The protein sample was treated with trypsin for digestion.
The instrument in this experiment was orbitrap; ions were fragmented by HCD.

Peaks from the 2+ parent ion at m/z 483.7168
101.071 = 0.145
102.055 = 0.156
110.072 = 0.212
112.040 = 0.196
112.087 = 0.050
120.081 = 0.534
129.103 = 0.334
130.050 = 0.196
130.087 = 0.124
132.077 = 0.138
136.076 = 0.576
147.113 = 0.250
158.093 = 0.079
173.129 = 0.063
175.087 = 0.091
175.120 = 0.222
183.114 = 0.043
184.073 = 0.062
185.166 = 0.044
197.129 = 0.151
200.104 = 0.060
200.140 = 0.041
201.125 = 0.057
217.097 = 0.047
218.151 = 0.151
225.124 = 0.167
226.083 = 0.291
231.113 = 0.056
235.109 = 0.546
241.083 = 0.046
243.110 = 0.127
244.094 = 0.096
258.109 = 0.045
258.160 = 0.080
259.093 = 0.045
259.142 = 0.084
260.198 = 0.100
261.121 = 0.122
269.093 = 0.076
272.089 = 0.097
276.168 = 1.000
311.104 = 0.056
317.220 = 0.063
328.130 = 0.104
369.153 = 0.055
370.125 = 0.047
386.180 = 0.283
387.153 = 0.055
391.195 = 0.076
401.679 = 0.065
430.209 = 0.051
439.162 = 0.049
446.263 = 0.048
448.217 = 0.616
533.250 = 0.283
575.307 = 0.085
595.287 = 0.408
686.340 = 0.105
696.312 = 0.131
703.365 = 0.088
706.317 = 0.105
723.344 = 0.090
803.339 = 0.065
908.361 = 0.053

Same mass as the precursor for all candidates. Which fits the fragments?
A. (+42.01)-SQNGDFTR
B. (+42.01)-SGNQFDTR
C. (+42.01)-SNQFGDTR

C: (+42.01)-SNQFGDTR. The matched b and y ions number 5 for A, 4 for B and 8 for C.

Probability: 0.99
Fragment assignments:
imm(Q): 101.071
a1: 102.055
imm(R-NH3): 112.087
imm(F): 120.081
b1: 130.050
y1-NH3: 158.093
y1: 175.120
b2-H2O: 226.083
internal NQ: 243.110
b2: 244.094
y2-H2O: 258.160
y2-NH3: 259.142
y2: 276.168
y3: 391.195
y4-H2O: 430.209
y4: 448.217
y5: 595.287
y6-NH3: 706.317
y6: 723.344